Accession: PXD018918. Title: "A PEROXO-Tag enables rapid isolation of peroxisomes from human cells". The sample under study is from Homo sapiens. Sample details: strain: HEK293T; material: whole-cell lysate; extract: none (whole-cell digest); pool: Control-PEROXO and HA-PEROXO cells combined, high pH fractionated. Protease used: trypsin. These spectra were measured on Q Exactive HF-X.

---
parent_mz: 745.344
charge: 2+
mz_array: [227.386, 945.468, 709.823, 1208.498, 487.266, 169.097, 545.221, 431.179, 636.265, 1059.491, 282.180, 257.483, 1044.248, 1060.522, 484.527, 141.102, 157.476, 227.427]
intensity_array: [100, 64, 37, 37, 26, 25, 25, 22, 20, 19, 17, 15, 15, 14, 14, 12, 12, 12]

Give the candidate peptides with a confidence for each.
APIC(mmts)NPVLC(mmts)PWGK
Certainty: 99%

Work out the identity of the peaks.
y8 at 945.468 | y12^2 at 709.823 | y10 at 1208.498 | y4 at 487.266 | b2 at 169.097 | b5 at 545.221 | b4 at 431.179 | y5 at 636.265 | y9 at 1059.491 | b3 at 282.180 | a2 at 141.102